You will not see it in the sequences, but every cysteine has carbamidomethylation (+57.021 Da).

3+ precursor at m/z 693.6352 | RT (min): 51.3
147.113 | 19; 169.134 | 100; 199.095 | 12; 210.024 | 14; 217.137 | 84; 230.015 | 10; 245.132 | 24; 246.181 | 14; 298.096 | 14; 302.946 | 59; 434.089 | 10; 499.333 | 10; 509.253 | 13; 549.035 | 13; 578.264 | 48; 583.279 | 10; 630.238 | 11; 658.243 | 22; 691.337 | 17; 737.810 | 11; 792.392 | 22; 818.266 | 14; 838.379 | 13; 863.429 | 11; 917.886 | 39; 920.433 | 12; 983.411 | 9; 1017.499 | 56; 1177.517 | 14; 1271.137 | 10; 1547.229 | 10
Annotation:
147.113 y1
246.181 y2
578.264 y5
691.337 y6
792.392 y7
863.429 y8
920.433 y9
1017.499 y10
509.253 y10²⁺
1177.517 y11
737.810 y13²⁺
917.886 y16²⁺
983.411 y17²⁺
245.132 b2
217.137 a2
298.096 int CH
Suggested sequence: LMCSLCHCPGATIGCDVK
Estimated probability: 99%
Alternative assignments: -
Theoretical neutral mass: 2077.8876 Da; Cleavages seen: 12 of 17; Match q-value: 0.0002; Protein match: PHD finger protein 6 (PHF6, Q8IWS0); Residues the ladder does not order: C3-L5, C6-H7, G14-D16

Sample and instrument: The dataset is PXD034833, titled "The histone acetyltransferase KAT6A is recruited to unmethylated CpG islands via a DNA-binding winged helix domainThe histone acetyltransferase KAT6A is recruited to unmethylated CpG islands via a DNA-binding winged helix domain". Material from Homo sapiens was analysed. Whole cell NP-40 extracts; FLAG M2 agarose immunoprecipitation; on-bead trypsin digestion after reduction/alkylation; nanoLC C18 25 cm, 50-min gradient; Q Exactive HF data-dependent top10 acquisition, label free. Digestion protease: trypsin. Peptides were fragmented with HCD and the spectra were recorded on Q Exactive HF.